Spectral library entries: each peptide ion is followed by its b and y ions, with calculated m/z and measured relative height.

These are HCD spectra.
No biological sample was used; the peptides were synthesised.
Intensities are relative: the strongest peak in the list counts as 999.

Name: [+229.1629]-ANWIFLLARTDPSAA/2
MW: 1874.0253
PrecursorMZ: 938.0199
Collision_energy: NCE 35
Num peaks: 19
301.207 120 b1
345.177 70 y4
415.250 130 b2
601.330 140 b3
657.898 70 b9++
708.422 30 b10++
714.414 140 b4
765.935 999 b11++
788.390 30 y8
861.482 110 b5
893.496 40 b14++
974.566 100 b6
1014.558 20 y10
1087.650 50 b7
1158.687 30 b8
1161.626 100 y11
1274.710 60 y12
1460.790 30 y13
1574.833 60 y14

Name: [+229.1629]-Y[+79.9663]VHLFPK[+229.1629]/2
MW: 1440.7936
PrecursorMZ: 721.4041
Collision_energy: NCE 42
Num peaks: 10
376.276 320 y1
473.200 559 b1
473.328 999 y2
572.268 260 b2
620.397 250 y3
709.327 470 b3
733.481 70 y4
822.411 150 b4
870.540 40 y5
969.480 60 b5

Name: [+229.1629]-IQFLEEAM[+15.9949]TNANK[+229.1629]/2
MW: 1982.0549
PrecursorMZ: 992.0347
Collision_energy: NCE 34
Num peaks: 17
343.254 999 b1
376.276 609 y1
471.313 909 b2
490.319 370 y2
561.356 290 y3
618.381 609 b3
675.399 470 y4
731.465 490 b4
776.446 320 y5
860.508 549 b5
923.482 80 y6
989.551 440 b6
994.519 100 y7
1060.588 350 b7
1123.562 90 y8
1252.604 90 y9
1365.688 40 y10

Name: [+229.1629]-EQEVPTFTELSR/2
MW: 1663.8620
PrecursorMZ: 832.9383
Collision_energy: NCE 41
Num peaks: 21
175.119 360 y1
262.151 90 y2
359.213 390 b1
375.235 200 y3
427.224 10 y7++
487.271 370 b2
504.278 60 y4
605.325 40 y5
616.314 999 b3
715.382 619 b4
752.394 60 y6
812.435 20 b5
853.441 30 y7
913.483 120 b6
950.494 290 y8
1049.563 120 y9
1060.551 30 b7
1161.599 10 b8
1178.605 40 y10
1290.641 30 b9
1306.664 60 y11

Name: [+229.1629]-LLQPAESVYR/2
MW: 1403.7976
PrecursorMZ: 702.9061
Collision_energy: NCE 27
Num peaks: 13
175.119 400 y1
343.254 669 b1
456.338 549 b2
524.283 460 y4
584.397 999 b3
752.487 60 b5
821.415 789 y7
881.529 400 b6
949.474 380 y8
968.561 110 b7
1062.558 539 y9
1067.630 210 b8
1230.693 150 b9

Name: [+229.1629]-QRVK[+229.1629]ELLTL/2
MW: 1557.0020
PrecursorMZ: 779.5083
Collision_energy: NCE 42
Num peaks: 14
132.102 60 y1
233.150 170 y2
358.229 200 b1
473.313 80 y6++
485.832 110 b4++
514.330 200 b2
550.353 999 b5++
600.898 50 y8++
606.895 559 b6++
613.398 140 b3
663.437 340 b7++
713.961 110 b8++
1044.687 60 y7
1099.699 70 b5

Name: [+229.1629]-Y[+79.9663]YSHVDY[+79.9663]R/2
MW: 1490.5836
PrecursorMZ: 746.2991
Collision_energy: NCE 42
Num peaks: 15
175.119 260 y1
418.149 999 y2
430.681 40 b4++
473.200 200 b1
533.176 70 y3
537.728 90 b6++
632.244 50 y4
636.263 100 b2
723.295 110 b3
769.303 40 y5
856.335 30 y6
860.354 110 b4
959.423 30 b5
1019.398 40 y7
1074.449 100 b6

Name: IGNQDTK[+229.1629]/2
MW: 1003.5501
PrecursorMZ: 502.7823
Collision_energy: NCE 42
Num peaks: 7
171.113 130 b2
285.156 120 b3
376.276 739 y1
477.323 999 y2
592.350 659 y3
720.409 140 y4
891.473 120 y6

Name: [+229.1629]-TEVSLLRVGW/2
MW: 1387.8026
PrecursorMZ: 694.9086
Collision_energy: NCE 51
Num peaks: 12
205.097 150 y1
262.119 170 y2
331.218 290 b1
460.260 899 b2
517.288 50 y4
559.329 549 b3
630.372 40 y5
646.361 999 b4
759.445 230 b5
830.488 30 y7
872.529 110 b6
929.557 50 y8

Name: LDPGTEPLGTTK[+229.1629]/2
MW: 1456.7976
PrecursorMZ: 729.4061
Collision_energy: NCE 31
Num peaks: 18
229.118 10 b2
376.276 70 y1
383.193 30 b4
423.268 170 y6++
477.323 90 y2
484.240 30 b5
578.371 60 y3
613.283 170 b6
615.351 999 y10++
635.393 260 y4
672.864 20 y11++
748.477 70 y5
823.420 10 b8
845.529 989 y6
974.572 90 y7
1075.620 40 y8
1132.641 20 y9
1229.694 20 y10

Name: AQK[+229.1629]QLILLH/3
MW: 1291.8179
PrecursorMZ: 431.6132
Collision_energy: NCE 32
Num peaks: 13
156.077 999 y1
269.161 90 y2
343.213 180 b4++
382.245 20 y3
399.755 310 b5++
456.297 859 b6++
495.329 20 y4
512.839 629 b7++
569.381 110 b8++
685.419 70 b4
798.503 200 b5
911.588 420 b6
1024.672 200 b7

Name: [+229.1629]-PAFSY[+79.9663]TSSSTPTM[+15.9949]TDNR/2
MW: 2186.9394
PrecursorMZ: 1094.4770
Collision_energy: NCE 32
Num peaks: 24
175.119 140 y1
289.162 999 y2
327.223 20 b1
398.260 360 b2
404.189 80 y3
505.237 80 y4
545.328 260 b3
632.361 110 b4
652.272 20 y5
850.372 180 y7
875.390 70 b5
951.420 40 y8
976.438 60 b6
1038.452 50 y9
1063.470 140 b7
1125.484 40 y10
1150.502 40 b8
1212.516 30 y11
1237.534 40 b9
1313.564 40 y12
1338.582 60 b10
1643.625 40 y14
1790.694 20 y15
1899.792 40 b15

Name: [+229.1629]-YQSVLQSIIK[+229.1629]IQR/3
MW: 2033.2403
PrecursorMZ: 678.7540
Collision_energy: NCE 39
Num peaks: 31
175.119 982 y1
303.178 216 y2
387.263 83 y4++
393.234 516 b1
416.262 216 y3
443.805 117 y5++
500.347 117 y6++
521.292 433 b2
543.863 200 y7++
607.893 200 y8++
608.324 633 b3
664.435 266 y9++
707.393 999 b4
713.969 83 y10++
757.485 300 y11++
773.519 216 y4
810.000 333 b10++
820.477 516 b5
821.514 466 y12++
866.542 150 b11++
886.604 300 y5
930.572 316 b12++
948.535 133 b6
999.688 117 y6
1035.567 150 b7
1086.720 233 y7
1148.651 50 b8
1214.778 183 y8
1261.735 17 b9
1327.862 133 y9
1513.963 17 y11

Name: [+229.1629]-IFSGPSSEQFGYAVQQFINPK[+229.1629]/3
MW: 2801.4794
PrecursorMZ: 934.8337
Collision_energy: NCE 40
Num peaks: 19
343.254 230 b1
376.276 460 y1
473.328 999 y2
490.323 190 b2
577.355 140 b3
587.371 250 y3
634.376 260 b4
700.456 130 y4
731.429 20 b5
818.461 180 b6
847.524 150 y5
905.493 130 b7
975.582 50 y6
1034.536 250 b8
1103.641 60 y7
1162.594 220 b9
1309.663 110 b10
1366.684 130 b11
1600.785 30 b13